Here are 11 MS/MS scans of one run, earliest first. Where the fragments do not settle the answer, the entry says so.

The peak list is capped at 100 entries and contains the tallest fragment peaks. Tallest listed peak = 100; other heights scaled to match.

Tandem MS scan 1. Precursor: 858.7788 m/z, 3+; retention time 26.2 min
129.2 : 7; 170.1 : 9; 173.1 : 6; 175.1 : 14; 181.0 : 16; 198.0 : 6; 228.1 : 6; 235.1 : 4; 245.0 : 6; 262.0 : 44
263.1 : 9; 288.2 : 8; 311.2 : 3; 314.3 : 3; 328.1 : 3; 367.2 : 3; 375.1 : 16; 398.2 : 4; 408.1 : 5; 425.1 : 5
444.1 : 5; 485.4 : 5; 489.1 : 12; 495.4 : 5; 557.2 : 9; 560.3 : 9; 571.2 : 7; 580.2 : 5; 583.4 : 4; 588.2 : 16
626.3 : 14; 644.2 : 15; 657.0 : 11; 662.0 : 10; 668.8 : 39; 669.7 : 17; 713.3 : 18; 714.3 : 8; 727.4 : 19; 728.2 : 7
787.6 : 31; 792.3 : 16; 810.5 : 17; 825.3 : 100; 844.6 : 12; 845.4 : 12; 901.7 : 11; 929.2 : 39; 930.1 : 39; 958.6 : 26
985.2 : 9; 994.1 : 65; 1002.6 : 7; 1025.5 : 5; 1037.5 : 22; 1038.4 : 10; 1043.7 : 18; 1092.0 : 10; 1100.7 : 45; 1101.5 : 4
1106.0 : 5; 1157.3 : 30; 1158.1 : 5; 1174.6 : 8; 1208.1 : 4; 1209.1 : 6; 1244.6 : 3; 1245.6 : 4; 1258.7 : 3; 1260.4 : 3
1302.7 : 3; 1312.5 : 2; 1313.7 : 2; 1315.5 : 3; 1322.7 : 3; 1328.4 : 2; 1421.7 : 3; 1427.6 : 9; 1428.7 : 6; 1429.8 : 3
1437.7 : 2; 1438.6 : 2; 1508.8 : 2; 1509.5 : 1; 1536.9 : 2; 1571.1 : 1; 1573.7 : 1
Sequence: NM[Oxidation]INVALNN[Deamidated]GTLQHPVKGVHTGSR (prob. 60%) / NM[Oxidation]INVALN[Deamidated]NGTLQHPVKGVHTGSR (prob. 35%)
The peaks do not settle the modification site.
What each peak is for the leading candidate: 175.1 y1 | 262.0 b2 or y2 | 375.1 b3 | 489.1 b4 | 557.2 y5 | 560.3 a5 | 571.2 b5-NH3 | 588.2 b5 | 713.3 y7 | 714.3 y7 iso1 | 787.6 y15++ | 901.7 y17++ | 958.6 y18++ | 985.2 y19-H2O++ | 994.1 y19++ | 1037.5 y10 | 1038.4 y10 iso1 | 1043.7 y20++ | 1092.0 y21-NH3++ or y21-H2O++ | 1100.7 y21++ | 1157.3 y22++ or b22++ | 1174.6 y11 | 1302.7 y12 | 1573.7 y15

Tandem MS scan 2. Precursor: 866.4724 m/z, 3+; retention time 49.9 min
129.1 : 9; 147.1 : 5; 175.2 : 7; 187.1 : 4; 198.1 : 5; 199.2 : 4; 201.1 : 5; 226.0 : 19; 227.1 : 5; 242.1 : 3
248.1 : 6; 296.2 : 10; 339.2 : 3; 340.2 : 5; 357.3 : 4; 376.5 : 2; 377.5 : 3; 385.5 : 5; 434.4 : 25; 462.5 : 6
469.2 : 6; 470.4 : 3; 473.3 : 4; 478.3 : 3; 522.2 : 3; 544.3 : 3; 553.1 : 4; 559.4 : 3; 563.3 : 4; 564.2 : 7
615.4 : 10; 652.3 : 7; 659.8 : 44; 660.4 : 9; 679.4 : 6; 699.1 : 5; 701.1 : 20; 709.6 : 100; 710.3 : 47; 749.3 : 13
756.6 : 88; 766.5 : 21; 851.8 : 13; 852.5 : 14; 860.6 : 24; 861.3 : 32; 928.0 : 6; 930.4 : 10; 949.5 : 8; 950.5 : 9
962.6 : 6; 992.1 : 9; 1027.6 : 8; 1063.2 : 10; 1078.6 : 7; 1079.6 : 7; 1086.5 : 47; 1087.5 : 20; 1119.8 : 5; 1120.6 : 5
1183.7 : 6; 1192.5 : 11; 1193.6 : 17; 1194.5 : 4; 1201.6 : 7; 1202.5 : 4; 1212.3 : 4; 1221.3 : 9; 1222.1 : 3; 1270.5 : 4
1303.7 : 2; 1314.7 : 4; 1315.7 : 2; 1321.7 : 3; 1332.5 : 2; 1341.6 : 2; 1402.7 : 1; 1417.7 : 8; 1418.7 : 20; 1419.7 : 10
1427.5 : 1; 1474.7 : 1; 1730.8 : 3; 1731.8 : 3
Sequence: unknown

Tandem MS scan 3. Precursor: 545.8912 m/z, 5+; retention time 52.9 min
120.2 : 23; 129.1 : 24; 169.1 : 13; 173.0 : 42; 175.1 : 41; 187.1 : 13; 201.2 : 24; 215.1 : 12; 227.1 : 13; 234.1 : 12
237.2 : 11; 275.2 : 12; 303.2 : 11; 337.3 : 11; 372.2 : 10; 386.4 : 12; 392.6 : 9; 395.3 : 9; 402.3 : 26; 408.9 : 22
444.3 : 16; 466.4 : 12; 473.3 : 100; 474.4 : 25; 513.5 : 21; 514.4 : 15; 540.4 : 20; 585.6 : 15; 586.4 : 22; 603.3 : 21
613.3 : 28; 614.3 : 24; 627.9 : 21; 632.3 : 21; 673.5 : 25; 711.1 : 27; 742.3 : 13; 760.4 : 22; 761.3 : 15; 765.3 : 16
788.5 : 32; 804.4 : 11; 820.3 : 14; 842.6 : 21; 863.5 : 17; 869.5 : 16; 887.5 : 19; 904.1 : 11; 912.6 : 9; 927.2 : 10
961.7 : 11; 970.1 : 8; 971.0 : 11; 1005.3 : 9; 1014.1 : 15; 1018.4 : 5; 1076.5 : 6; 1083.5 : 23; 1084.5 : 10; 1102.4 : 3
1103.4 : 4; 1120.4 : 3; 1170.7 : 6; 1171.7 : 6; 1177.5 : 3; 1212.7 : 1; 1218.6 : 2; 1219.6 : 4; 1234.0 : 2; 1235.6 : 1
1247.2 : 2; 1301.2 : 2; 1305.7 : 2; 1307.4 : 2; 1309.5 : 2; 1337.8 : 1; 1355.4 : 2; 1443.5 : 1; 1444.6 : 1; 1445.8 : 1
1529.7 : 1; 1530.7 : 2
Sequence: ISNGEGVER[Deamidated]VFQTHSPVVDSIAVKR (prob. 40%) / ISN[Deamidated]GEGVERVFQTHSPVVDSIAVKR (prob. 35%) / ISNGEGVERVFQ[Deamidated]THSPVVDSIAVKR (prob. 15%)
The peaks do not settle the modification site.
What each peak is for the leading candidate: 120.2 Imm-F | 173.0 a2 | 175.1 y1 | 201.2 b2 | 237.2 y4++ | 303.2 y2 | 337.3 y6++ | 372.2 b4 | 402.3 y3 | 444.3 y8++ | 473.3 y4 | 474.4 y4 iso1 | 586.4 y5 | 673.5 y6 | 788.5 y7 | 842.6 y15++ or y23+++ | 869.5 y8-H2O | 887.5 y8 | 961.7 y17-H2O++ | 971.0 y17++ | 1083.5 y10 | 1084.5 y10 iso1 | 1170.7 y11 | 1171.7 y11 iso1 | 1177.5 y21++

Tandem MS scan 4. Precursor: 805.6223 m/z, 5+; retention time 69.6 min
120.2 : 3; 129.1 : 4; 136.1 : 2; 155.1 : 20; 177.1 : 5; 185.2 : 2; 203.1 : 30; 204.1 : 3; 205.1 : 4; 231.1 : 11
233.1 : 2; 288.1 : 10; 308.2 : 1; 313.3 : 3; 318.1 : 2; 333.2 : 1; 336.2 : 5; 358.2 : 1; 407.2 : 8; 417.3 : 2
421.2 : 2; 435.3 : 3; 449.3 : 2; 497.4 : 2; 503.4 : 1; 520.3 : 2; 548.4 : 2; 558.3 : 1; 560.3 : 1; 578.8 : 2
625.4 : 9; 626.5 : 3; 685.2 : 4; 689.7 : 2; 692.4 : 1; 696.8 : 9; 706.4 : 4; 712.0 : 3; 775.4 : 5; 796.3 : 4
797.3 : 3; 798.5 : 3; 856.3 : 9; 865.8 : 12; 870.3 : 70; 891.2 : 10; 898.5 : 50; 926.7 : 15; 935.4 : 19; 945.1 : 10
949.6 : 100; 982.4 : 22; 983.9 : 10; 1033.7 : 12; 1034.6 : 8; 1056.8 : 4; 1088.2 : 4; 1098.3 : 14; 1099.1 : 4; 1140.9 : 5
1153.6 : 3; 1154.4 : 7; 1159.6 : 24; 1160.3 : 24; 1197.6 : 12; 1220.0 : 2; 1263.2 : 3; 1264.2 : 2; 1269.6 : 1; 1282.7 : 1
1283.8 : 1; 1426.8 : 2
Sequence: VMGFIGGTSDRPAPISDKEVDAIMNRLQQ[Deamidated]VGDKPRPK (prob. 35%) / VMGFIGGTSDRPAPISDKEVDAIMNRLQ[Deamidated]QVGDKPRPK (prob. 35%) / VMGFIGGTSDRPAPISDKEVDAIMN[Deamidated]RLQQVGDKPRPK (prob. 10%) / VMGFIGGTSDRPAPISDKEVDAIMNR[Deamidated]LQQVGDKPRPK (prob. 5%)
The peaks do not settle the modification site.
What each peak is for the leading candidate: 120.2 Imm-F | 129.1 y1-H2O | 203.1 a2 | 231.1 b2 | 288.1 b3 | 313.3 y5++ | 407.2 a4 | 435.3 b4 | 497.4 y4 | 520.3 a5 | 625.4 y5 | 626.5 y5 iso1 | 712.0 y12++ | 775.4 y20+++ | 891.2 y15++ | 926.7 y16++ | 1033.7 y18++ | 1088.2 y29+++ | 1098.3 y19++ | 1140.9 y31+++ | 1153.6 y10 | 1159.6 y32+++ | 1197.6 y33+++ | 1263.2 y22++

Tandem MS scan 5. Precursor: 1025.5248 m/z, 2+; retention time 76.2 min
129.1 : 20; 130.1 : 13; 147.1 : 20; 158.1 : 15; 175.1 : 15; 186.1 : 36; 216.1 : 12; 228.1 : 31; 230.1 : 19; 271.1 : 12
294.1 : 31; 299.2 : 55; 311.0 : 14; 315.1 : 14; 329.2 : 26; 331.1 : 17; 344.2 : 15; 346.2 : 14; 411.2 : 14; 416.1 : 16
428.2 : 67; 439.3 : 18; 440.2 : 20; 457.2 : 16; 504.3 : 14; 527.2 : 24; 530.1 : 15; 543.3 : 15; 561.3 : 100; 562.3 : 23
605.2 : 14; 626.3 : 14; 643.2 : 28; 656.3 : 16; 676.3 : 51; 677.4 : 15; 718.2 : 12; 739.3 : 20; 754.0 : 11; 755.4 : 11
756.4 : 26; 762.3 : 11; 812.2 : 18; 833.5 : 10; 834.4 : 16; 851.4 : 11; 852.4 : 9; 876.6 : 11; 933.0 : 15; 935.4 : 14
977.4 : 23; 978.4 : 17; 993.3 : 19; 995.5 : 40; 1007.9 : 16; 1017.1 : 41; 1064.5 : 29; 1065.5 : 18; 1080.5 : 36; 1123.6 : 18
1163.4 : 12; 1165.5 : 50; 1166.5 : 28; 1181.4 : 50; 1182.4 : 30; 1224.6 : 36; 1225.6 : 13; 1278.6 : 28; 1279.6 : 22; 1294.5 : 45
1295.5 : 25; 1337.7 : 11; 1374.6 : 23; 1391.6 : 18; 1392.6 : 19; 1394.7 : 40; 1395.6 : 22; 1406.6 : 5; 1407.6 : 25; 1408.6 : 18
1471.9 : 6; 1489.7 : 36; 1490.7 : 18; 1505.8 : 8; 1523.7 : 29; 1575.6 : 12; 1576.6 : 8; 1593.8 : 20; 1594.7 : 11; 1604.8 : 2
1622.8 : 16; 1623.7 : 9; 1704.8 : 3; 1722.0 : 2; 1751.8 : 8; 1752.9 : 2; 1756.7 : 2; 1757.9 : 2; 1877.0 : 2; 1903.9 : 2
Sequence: NALEVEGLTKGFDN[Deamidated]GPLFK (prob. 99%)
What each peak is: 129.1 y1-H2O | 147.1 y1 | 158.1 a2 | 186.1 b2 | 271.1 a3 | 294.1 y2 | 299.2 b3 | 411.2 b4-NH3 | 428.2 b4 | 504.3 y4 | 527.2 b5 | 543.3 y5-H2O | 561.3 y5 | 656.3 b6 | 676.3 y6 | 677.4 y6 iso1 | 762.3 y14++ | 876.6 y16++ | 933.0 y17++ | 977.4 y9-H2O | 978.4 y9-H2O iso1 | 995.5 y9 | 1123.6 y10 | 1224.6 y11 | 1225.6 y11 iso1 | 1337.7 y12 | 1374.6 b13 | 1394.7 y13 | 1395.6 y13 iso1 | 1471.9 b14-H2O | 1489.7 b14 | 1490.7 b14 iso1 | 1505.8 y14-H2O | 1523.7 y14 | 1604.8 y15-H2O | 1622.8 y15 | 1623.7 y15 iso1 | 1751.8 y16 | 1752.9 y16 iso1 | 1903.9 b18

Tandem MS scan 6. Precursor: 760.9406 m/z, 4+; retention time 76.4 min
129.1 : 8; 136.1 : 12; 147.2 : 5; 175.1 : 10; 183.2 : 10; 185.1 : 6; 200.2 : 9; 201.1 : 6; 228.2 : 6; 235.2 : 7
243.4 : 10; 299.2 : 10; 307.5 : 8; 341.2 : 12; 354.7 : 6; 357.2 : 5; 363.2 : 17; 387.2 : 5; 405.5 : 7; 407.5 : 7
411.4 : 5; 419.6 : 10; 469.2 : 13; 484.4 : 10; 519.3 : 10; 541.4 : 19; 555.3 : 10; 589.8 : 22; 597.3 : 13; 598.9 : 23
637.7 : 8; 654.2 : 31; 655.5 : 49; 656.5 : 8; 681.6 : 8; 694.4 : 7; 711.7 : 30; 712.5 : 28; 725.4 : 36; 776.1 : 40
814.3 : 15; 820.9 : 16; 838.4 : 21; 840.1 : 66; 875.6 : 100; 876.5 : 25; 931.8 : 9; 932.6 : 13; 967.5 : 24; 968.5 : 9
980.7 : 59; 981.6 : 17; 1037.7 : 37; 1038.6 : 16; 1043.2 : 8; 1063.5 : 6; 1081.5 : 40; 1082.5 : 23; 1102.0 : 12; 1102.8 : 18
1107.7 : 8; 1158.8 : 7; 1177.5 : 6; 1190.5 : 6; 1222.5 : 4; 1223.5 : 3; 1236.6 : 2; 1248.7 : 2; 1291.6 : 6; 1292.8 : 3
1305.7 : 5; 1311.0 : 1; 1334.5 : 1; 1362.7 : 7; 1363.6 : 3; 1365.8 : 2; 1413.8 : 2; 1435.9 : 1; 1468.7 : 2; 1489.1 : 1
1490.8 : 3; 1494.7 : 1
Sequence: none found

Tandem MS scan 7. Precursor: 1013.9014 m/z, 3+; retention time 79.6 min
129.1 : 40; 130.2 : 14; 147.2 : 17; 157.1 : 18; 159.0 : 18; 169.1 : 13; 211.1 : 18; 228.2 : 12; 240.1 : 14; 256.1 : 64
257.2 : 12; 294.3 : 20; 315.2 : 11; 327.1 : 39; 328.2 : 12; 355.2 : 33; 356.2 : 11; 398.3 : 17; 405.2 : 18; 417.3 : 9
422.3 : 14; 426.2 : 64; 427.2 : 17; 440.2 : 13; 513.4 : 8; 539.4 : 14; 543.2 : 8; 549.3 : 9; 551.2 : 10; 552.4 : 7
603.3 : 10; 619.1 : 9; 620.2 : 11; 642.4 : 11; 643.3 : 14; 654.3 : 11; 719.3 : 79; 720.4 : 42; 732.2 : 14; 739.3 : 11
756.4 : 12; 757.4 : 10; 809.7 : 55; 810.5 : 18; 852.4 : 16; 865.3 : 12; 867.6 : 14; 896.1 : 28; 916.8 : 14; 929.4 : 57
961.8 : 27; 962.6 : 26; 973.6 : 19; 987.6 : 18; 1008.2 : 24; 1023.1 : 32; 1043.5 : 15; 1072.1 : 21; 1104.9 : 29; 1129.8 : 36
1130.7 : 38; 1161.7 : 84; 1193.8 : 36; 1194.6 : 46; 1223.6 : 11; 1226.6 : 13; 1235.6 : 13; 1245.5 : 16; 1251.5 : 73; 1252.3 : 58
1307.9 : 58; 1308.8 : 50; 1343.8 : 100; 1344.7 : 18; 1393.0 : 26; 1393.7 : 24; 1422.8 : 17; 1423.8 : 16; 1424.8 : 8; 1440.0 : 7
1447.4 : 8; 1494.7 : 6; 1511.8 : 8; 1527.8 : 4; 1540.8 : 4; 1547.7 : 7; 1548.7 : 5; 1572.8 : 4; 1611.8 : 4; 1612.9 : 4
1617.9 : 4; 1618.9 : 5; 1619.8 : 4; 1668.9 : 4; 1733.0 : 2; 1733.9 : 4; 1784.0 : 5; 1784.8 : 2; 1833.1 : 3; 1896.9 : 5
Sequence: GVVVAIDKDVVLVDAGLK[Trimethyl]SESAIPAEQFK (prob. 60%)
What each peak is: 129.1 a2 or y1-H2O | 147.2 y1 | 157.1 b2 | 228.2 a3 | 256.1 b3 | 294.3 y2 | 355.2 b4 | 356.2 b4 iso1 | 398.3 a5 | 405.2 y3-NH3 | 422.3 y3 | 426.2 b5 | 427.2 b5 iso1 | 539.4 b6 | 551.2 y4 | 654.3 b7 | 719.3 y6 | 720.4 y6 iso1 | 809.7 y15++ | 896.1 y25+++ | 1008.2 precursor-H2O+++ | 1072.1 y20++ | 1104.9 b22++ | 1129.8 y21++ | 1161.7 b23++ | 1193.8 y22++ | 1245.5 b25++ | 1251.5 y23++ | 1307.9 y24++ | 1393.0 y26++ | 1422.8 b14 | 1423.8 b14 iso1 | 1447.4 b28++ | 1617.9 y15 | 1618.9 y15 iso1 | 1733.0 y16

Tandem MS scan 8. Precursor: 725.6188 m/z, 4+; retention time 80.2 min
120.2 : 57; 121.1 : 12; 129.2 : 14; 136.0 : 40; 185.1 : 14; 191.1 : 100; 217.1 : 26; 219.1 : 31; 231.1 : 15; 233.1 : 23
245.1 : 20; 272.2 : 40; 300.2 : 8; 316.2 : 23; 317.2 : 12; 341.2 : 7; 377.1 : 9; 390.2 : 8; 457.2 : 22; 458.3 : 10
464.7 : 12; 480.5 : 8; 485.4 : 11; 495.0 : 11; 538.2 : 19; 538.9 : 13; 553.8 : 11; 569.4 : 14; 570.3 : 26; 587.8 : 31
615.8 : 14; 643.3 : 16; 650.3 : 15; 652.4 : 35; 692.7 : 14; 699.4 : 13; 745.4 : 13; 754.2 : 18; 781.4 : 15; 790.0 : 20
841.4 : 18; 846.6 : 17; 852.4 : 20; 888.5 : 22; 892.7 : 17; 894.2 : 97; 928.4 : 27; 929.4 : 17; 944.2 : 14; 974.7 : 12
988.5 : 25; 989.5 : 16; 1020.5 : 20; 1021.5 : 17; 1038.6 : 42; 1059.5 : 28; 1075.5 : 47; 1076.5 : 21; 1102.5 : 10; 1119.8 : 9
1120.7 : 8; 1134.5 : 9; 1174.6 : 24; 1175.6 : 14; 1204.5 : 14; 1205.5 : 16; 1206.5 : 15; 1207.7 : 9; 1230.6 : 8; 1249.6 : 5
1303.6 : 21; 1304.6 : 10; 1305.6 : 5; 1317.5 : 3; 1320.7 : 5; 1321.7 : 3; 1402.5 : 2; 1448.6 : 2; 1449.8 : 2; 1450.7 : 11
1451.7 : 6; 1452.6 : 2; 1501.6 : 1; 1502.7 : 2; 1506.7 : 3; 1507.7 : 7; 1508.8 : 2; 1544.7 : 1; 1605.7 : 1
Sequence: AFGTGIRN[Deamidated]GLAFNQFEVFNDELGKPR via the M+1 peak (prob. 90%)
What each peak is: 120.2 Imm-F | 191.1 a2 | 219.1 b2 | 272.2 y2 | 341.2 y6-H2O++ | 377.1 b4 | 457.2 y4 | 464.7 y8++ | 538.2 y9++ | 570.3 y5 | 587.8 y10++ | 652.4 y11++ or b13-NH3++ | 699.4 y6 | 790.0 y13++ | 841.4 y22+++ | 894.2 y24+++ | 928.4 y8 | 929.4 y8 iso1 | 988.5 b10 | 989.5 b10 iso1 | 1059.5 b11 | 1075.5 y9 | 1076.5 y9 iso1 | 1174.6 y10 | 1175.6 y10 iso1 | 1303.6 y11 | 1304.6 y11 iso1 | 1320.7 b13 | 1321.7 b13 iso1 | 1448.6 b14 | 1450.7 y12 | 1451.7 y12 iso1

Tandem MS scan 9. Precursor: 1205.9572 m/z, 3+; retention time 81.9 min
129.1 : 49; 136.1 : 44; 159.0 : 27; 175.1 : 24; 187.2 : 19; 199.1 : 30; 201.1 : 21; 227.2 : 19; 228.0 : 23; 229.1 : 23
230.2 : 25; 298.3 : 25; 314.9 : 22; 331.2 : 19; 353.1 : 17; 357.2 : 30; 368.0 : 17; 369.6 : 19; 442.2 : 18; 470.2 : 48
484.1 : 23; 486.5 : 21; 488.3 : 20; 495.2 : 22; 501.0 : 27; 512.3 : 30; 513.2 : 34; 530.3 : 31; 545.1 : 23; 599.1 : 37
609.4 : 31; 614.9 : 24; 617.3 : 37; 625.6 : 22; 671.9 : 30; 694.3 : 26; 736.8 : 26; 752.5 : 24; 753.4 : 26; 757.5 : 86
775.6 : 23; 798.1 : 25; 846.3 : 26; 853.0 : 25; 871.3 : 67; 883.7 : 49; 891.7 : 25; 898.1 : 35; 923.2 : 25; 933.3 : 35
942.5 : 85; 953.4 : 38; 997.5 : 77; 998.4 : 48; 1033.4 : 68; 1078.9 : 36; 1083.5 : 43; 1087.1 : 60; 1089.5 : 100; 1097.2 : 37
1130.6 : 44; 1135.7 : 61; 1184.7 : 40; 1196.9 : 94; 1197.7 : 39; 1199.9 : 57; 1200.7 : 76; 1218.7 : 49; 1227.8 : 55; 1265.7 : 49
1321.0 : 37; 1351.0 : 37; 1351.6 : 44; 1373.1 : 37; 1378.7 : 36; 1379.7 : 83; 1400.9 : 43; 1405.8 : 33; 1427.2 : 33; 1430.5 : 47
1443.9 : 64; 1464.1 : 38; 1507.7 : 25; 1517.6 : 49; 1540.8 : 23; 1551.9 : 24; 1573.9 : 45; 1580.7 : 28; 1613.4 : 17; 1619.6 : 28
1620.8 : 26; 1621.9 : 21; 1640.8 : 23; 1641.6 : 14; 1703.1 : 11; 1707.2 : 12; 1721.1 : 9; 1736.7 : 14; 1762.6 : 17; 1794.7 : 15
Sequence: GAVEIIFKGHQDVEAAQAEYVE[Methyl]KFANPFPAAVR (prob. 70%) / GAVEIIFKGHQDVEAAQAE[Methyl]YVEKFANPFPAAVR (prob. 5%)
The peaks do not settle the modification site.
What each peak is for the leading candidate: 129.1 b2 | 136.1 Imm-Y | 175.1 y1 | 228.0 b3 | 357.2 b4 | 470.2 b5 | 495.2 y5-H2O | 513.2 y5 | 609.4 y11++ | 757.5 y7 | 798.1 b15++ | 871.3 y8 | 933.3 b18++ | 942.5 y9 | 997.5 b19++ | 1078.9 b20++ | 1089.5 y10 | 1130.6 y30+++ | 1218.7 y22++ | 1351.6 y24++ | 1373.1 b25++ | 1379.7 y25++ | 1430.5 b26++ | 1443.9 y26++ | 1517.6 y27++ | 1573.9 y28++

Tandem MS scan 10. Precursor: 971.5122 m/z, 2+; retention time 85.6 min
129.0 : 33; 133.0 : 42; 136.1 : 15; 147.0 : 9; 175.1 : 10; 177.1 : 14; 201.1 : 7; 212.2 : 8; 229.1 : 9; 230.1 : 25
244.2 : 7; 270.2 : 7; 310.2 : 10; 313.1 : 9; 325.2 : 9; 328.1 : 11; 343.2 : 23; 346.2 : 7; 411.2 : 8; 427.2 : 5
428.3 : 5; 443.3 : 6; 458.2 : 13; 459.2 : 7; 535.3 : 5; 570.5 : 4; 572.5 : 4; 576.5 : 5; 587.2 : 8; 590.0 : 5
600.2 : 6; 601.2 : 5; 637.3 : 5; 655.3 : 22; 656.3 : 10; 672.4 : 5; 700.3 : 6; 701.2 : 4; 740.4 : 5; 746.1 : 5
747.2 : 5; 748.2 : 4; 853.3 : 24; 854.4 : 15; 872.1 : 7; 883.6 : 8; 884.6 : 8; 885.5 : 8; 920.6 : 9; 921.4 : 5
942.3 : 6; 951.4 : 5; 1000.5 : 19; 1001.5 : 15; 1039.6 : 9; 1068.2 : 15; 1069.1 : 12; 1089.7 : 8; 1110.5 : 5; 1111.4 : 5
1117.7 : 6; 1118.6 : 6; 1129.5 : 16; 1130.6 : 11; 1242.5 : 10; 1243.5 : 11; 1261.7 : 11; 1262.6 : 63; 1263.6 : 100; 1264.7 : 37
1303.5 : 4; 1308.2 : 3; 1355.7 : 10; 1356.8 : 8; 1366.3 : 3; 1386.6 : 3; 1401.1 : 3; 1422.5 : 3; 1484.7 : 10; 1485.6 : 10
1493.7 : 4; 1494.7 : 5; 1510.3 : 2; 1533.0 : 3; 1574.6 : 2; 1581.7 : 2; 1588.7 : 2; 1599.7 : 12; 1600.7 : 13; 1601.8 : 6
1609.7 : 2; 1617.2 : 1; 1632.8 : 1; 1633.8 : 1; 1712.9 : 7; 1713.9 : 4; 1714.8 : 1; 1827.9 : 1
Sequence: TKLN[Deamidated]ELLEFPTPFTYK (prob. 99%)
What each peak is: 129.0 y1-H2O | 136.1 Imm-Y | 147.0 y1 | 212.2 b2-H2O | 230.1 b2 | 310.2 y2 | 325.2 b3-H2O | 343.2 b3 | 411.2 y3 | 458.2 b4 | 587.2 b5 | 637.3 y5-H2O | 655.3 y5 | 656.3 y5 iso1 | 672.4 a6 | 700.3 b6 | 853.3 y7 | 854.4 y7 iso1 | 942.3 b8 | 1000.5 y8 | 1001.5 y8 iso1 | 1089.7 b9 | 1129.5 y9 | 1130.6 y9 iso1 | 1242.5 y10 | 1355.7 y11 | 1356.8 y11 iso1 | 1484.7 y12 | 1485.6 y12 iso1 | 1581.7 y13-H2O | 1599.7 y13 | 1600.7 y13 iso1 | 1632.8 b14 | 1633.8 b14 iso1 | 1712.9 y14 | 1713.9 y14 iso1

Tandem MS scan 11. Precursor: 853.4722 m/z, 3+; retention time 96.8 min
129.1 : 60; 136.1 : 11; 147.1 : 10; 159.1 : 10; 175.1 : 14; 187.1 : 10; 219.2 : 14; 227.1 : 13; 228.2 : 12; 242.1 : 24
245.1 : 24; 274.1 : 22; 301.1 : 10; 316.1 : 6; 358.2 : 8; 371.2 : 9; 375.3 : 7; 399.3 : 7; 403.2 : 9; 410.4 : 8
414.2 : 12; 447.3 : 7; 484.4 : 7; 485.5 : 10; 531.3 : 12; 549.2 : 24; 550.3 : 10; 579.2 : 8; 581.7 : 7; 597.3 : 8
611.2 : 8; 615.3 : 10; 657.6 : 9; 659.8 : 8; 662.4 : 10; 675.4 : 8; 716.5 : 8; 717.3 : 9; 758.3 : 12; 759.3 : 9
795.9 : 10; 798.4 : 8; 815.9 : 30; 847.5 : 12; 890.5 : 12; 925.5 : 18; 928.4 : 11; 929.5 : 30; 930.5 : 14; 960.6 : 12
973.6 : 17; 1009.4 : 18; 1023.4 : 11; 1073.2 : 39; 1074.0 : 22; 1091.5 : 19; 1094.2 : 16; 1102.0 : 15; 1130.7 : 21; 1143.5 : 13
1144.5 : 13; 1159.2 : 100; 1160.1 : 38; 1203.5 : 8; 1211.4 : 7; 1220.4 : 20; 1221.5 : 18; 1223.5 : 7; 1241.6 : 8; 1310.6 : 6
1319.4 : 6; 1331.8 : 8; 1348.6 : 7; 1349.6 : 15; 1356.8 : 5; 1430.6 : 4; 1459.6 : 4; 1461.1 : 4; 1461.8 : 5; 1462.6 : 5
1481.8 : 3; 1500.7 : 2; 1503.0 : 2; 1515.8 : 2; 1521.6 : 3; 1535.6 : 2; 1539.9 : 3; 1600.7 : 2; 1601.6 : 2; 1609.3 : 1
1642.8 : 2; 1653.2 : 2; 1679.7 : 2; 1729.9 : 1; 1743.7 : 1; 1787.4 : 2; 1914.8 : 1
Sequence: LKGN[Deamidated]TGENLLALLEGRLDNVVYR (prob. 98%)
What each peak is: 136.1 Imm-Y | 175.1 y1 | 219.2 y3++ | 242.1 b2 | 414.2 b4 | 675.4 b19+++ | 798.4 b8-NH3 | 815.9 y14++ or y22+++ | 847.5 precursor-H2O+++ | 928.4 b9 | 929.5 y16++ | 1023.4 b10-H2O | 1073.2 y19++ | 1091.5 y9 | 1102.0 b21-H2O++ | 1130.7 y20++ | 1159.2 y21++ | 1203.5 y10-NH3 | 1220.4 y10 | 1221.5 y10 iso1 | 1223.5 y22++

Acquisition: Proteolysis: trypsin. For these measurements the instrument was Orbitrap Fusion and fragmentation was done by HCD. Low-resolution MS/MS; allow 0.5 m/z on fragment masses.